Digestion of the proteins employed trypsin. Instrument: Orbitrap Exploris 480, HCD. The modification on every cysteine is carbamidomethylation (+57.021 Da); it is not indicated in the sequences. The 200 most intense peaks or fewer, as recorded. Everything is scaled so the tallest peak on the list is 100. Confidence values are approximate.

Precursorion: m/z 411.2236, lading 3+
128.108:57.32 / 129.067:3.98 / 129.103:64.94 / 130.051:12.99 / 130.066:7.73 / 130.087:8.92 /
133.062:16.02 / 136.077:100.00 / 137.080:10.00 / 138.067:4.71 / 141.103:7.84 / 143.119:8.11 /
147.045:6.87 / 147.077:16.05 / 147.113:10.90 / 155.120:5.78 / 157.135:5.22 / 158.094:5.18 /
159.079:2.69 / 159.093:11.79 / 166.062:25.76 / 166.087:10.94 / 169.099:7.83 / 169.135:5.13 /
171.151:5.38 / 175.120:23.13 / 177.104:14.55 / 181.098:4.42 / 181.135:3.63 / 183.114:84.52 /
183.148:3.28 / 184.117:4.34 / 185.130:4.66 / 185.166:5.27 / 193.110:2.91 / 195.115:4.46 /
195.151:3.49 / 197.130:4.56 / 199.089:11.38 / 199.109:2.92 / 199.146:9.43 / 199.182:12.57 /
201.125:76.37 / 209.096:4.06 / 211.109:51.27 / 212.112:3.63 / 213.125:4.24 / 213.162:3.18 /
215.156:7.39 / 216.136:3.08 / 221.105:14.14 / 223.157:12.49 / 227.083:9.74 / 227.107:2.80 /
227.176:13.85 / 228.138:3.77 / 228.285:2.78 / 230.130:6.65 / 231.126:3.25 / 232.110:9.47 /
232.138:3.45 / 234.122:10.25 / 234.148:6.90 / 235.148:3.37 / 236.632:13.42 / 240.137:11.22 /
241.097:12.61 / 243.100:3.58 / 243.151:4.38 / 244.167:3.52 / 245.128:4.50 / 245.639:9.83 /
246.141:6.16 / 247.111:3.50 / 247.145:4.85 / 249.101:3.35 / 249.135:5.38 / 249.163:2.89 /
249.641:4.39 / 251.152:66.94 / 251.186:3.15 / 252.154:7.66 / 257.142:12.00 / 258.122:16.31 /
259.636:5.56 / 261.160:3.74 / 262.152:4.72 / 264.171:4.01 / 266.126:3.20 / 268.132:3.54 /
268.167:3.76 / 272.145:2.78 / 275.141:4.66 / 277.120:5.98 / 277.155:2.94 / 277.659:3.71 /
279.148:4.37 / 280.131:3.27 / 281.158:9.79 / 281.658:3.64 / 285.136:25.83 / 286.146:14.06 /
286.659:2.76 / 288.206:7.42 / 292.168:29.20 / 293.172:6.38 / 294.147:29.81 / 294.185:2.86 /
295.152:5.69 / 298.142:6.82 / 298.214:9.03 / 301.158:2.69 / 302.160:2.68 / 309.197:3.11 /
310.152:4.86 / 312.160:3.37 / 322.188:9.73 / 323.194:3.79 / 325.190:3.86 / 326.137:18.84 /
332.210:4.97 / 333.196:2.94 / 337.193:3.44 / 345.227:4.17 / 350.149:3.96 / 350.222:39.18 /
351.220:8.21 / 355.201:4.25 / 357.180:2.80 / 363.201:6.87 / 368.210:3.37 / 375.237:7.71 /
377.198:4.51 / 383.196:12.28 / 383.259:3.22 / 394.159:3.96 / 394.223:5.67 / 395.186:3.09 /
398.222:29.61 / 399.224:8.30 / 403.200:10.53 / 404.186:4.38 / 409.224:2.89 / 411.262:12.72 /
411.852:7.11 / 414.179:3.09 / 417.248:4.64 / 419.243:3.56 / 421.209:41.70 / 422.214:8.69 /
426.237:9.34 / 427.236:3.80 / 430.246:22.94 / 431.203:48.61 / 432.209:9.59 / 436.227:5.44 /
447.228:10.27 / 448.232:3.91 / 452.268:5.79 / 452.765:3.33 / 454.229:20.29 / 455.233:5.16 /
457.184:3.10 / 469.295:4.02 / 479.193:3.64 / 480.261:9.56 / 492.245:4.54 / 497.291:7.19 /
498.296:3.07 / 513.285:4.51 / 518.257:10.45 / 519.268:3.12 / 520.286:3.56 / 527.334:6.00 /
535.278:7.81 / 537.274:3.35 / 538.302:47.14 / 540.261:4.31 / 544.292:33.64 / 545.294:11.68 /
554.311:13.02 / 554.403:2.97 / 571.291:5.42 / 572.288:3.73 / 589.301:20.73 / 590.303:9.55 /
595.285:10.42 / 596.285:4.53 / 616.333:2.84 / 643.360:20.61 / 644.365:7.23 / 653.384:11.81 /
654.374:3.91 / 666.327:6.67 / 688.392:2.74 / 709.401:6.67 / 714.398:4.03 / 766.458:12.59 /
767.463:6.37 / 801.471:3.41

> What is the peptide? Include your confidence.
YKEPAVIHFQ (99%)

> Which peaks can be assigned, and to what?
147.08  y1
294.15  y2
431.20  y3
544.29  y4
643.36  y5
322.19  y5++
714.40  y6
292.17  b2
421.21  b3
211.11  b3++
259.64  b4++
589.30  b5
129.07  y1-H2O
130.05  y1-NH3
277.12  y2-NH3
414.18  y3-NH3
275.14  b2-NH3
403.20  b3-H2O
404.19  b3-NH3
571.29  b5-H2O
286.15  b5-H2O++
264.17  a2
616.33  parent++
268.17  internal PAV
280.13  internal EPA-H2O
298.14  internal EPA
350.22  internal VIH
355.20  internal KEP
398.22  internal IHF
426.24  internal KEPA
497.29  internal VIHF
136.08  Y immonium
137.08  Y immonium 13C
293.17  b2 13C
295.15  y2 13C
399.22  internal IHF 13C
422.21  b3 13C
432.21  y3 13C
498.30  internal VIHF 13C
545.29  y4 13C
590.30  b5 13C
644.37  y5 13C